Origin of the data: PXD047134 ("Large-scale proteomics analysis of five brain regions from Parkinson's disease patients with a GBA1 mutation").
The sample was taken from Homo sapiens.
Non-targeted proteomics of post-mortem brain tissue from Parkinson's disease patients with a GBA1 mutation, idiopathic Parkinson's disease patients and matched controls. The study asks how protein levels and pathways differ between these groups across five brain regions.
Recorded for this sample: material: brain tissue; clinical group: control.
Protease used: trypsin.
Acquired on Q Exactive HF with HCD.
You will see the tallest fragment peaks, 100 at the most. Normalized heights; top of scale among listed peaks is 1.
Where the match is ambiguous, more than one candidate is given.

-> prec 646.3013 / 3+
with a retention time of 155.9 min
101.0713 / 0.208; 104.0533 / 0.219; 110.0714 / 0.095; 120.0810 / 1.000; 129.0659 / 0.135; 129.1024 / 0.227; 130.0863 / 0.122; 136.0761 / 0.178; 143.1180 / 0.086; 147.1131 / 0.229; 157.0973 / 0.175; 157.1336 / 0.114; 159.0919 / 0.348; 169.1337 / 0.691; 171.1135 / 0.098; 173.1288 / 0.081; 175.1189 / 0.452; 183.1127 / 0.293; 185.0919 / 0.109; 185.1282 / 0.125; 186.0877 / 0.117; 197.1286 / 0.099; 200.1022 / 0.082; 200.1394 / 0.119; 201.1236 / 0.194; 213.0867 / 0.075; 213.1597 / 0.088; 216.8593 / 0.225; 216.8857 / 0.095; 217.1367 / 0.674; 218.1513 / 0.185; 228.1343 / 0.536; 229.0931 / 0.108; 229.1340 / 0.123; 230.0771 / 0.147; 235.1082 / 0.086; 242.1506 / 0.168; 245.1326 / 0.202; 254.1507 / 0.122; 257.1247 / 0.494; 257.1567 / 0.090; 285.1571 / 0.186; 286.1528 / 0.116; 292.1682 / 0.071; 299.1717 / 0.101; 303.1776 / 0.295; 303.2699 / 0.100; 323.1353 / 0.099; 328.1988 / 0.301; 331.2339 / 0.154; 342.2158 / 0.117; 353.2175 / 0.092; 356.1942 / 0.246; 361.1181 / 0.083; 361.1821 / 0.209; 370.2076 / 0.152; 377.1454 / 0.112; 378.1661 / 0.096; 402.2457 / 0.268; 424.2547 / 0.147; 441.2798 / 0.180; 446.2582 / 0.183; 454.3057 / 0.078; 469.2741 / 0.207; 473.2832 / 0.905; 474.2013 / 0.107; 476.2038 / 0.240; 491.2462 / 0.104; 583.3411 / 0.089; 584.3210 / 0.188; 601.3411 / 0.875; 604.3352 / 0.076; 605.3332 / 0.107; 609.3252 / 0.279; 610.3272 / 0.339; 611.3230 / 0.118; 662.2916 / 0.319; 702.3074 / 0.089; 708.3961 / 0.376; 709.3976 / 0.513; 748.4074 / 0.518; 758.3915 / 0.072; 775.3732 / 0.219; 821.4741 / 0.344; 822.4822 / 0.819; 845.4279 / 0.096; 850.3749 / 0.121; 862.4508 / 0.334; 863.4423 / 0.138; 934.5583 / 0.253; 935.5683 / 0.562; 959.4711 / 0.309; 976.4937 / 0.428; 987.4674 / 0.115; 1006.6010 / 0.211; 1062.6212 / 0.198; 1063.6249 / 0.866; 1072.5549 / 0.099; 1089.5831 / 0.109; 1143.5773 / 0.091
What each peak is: y1 175.12, y3 361.18, y4 476.20, y5 662.29, y6 775.37, b2 200.10, b3 257.12, b4 356.19, b5 469.27, y2-H2O 286.15, y5-NH3^2+ 323.14, a3 229.13, a4 328.20, a5 441.28, Imm-Q 101.07, Imm-F 120.08, Imm-W 159.09
Best match: AQGVLFDC(cam)DGVLWN(deam)GER [high, 95%]
Mods: carbamidomethylation on C8 and deamidation on N14 | Chemical formula: C84H125N23O28S | Calculated mass: 1935.8785 Da | Error: +1.8 ppm | Cleavages seen: 9 of 16 | Observed mass: 1935.882 Da | Residues the ladder does not order: A1-Q2, F6-V11, G15-E16